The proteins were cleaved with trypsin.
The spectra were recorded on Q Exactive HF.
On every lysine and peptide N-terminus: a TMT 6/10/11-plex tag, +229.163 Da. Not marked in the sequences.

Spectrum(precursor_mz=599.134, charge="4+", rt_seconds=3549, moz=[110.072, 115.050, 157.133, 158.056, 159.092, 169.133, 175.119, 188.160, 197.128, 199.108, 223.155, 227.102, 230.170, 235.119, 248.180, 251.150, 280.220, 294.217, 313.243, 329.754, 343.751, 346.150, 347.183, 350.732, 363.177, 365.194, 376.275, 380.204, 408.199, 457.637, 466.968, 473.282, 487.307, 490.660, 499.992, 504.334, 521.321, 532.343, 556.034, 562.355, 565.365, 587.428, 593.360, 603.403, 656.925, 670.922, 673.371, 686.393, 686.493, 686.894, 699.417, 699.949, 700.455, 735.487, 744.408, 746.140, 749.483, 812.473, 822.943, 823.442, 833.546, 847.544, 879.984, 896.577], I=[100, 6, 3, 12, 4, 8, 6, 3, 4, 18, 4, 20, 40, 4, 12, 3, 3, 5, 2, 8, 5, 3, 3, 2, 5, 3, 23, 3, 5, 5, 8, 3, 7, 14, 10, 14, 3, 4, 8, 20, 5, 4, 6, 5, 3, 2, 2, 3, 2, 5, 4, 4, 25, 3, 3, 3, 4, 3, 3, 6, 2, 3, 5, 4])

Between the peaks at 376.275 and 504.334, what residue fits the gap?
Here the gap is 128.059, a match for glutamine (Q) with its residue mass of 128.059.

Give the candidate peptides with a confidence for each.
KVPEEKVPVPVQK
How sure: secure, 99%

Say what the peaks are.
230.170 tag ion, 294.217 b1^2, 343.751 b2^2, 350.732 y4^2, 376.275 y1, 466.968 b6^3, 487.307 y2-NH3, 499.992 b7^3, 504.334 y2, 521.321 b5^2, 532.343 b8^3, 565.365 b9^3, 587.428 b1, 603.403 y3, 686.493 b2, 699.949 b6^2, 700.455 y4, 749.483 b7^2, 812.473 internal PEEKV, 847.544 b9^2, 896.577 y6

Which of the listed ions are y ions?
y1, y2, y3, y4 and y6.

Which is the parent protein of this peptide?
Titin (TTN, A0A5F5PKC5), residues 10192 to 10204.